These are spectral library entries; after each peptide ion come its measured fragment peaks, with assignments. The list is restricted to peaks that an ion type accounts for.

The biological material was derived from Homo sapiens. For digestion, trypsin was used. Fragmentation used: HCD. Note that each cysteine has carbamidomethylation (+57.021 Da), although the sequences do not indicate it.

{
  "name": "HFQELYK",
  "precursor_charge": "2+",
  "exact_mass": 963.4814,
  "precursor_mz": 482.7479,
  "x": [101.071,102.055,110.071,120.081,129.102,130.086,136.075,147.112,257.139,258.108,276.133,285.134,292.165,310.175,371.192,395.182,405.176,413.191,423.259,514.238,518.260,542.234,552.303,627.324,655.318,663.332,680.360,818.380,827.427],
  "intensity": [3,6,100,8,51,28,40,34,20,3,6,22,3,17,4,7,7,4,5,2,3,23,3,6,18,3,6,4,14],
  "ann": ["imm Q","imm E","imm H","imm F","y1-H2O+","y1-NH3+","imm Y","y1+","a2+","internal QE","internal FQ","b2+","y2-H2O+","y2+","internal QEL","b3-H2O+","internal FQE","b3+","y3+","a4+","internal FQEL","b4+","y4+","a5+","b5+","y5-NH3+","y5+","b6+","y6+"]
}
Confidence in the match: 99%

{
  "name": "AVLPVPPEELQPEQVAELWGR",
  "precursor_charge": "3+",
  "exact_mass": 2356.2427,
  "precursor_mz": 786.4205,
  "x": [143.118,169.133,171.113,175.119,183.149,197.129,199.108,211.144,227.102,232.140,284.196,324.154,355.160,381.248,418.219,453.197,480.317,531.303,566.280,592.805,649.315,660.347,694.341,731.382,830.450,939.472,958.509,1184.605],
  "intensity": [41,32,59,15,25,15,21,28,43,34,21,17,46,22,42,32,21,46,23,18,12,36,61,100,40,62,36,72],
  "ann": ["a2+","internal PV-CO","b2+","y1+","internal LP-CO","internal PV","internal PE-CO","internal LP","internal PE","y2+","b3+","internal PPE","internal QPE","b4+","y3+","internal PPEE","b5+","y4+","internal PPEEL","y10++","internal PVPPEE","y5+","internal PPEELQ","y6+","y7+","y16++","y8+","y10+"]
}
Confidence in the match: 99%

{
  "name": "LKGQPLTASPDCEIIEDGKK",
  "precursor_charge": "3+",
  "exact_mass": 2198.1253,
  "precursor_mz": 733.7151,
  "x": [129.102,130.086,147.113,183.149,186.087,211.144,213.087,242.186,312.191,332.229,427.266,447.256,470.260,546.272,576.298,652.312,689.382,695.828,802.465,809.486,886.939,896.518,931.508,1091.538,1303.619],
  "intensity": [100,8,16,11,7,7,15,17,8,17,16,13,8,9,20,39,37,11,20,11,24,19,10,10,17],
  "ann": ["y1-H2O+","y1-NH3+","y1+","internal PL-CO","internal GQ","internal PL","internal PD","b2+","internal PLT","y3+","b4+","y4+","internal PLTAS","y9++","y5+","y11++","y6+","y12++","y7+","b8+","y16++","b9+","y8+","y9+","y11+"]
}
Confidence in the match: 99%